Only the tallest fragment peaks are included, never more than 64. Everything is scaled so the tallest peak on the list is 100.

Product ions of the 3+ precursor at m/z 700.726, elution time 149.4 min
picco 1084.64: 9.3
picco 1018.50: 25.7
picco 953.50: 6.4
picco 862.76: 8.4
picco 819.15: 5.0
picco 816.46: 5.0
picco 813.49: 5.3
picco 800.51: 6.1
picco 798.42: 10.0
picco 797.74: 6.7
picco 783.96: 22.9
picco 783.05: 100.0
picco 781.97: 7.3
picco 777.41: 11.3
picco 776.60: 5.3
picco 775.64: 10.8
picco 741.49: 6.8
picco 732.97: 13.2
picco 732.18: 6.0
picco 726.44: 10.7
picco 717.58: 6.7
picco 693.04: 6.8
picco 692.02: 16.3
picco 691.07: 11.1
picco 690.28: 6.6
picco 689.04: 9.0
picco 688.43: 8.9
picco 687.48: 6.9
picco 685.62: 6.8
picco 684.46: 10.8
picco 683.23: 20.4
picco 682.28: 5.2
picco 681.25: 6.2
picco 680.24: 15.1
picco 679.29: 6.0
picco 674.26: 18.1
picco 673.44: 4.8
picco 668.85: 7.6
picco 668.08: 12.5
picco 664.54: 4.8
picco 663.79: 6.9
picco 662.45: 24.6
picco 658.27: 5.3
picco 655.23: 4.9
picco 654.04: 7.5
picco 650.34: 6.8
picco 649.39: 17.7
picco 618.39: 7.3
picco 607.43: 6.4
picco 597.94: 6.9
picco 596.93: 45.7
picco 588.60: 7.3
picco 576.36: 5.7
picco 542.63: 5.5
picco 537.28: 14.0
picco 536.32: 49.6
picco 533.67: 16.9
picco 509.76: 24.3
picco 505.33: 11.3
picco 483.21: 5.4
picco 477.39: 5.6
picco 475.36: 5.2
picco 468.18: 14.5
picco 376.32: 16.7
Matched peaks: 376.32 (y1); 536.32 (y2); 537.28 (y2 13C); 596.93 (b9²⁺); 607.43 (b3); 649.39 (y3); 650.34 (y3 13C); 662.45 (b10²⁺); 726.44 (b11²⁺); 777.41 (y4); 783.05 (b12²⁺)
Candidate peptides:
1. (tmt)-YTISSALNLMQIC(cam)K(tmt) 0.90
Formula: C87[13C]8H160N20[15N]2O26S2; Monoisotopic mass: 2099.1525 Da; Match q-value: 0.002; Protein match: Ribonuclease P protein subunit p30 (RPP30, P78346); Taxon: Homo sapiens; Neutral mass: 2099.156 Da

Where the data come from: This one is from Homo sapiens. The sample: strain: OCI-AML3; material: cells. Enzyme: trypsin. Fragmentation = CID. Expect fragment mass errors of up to 0.5 m/z.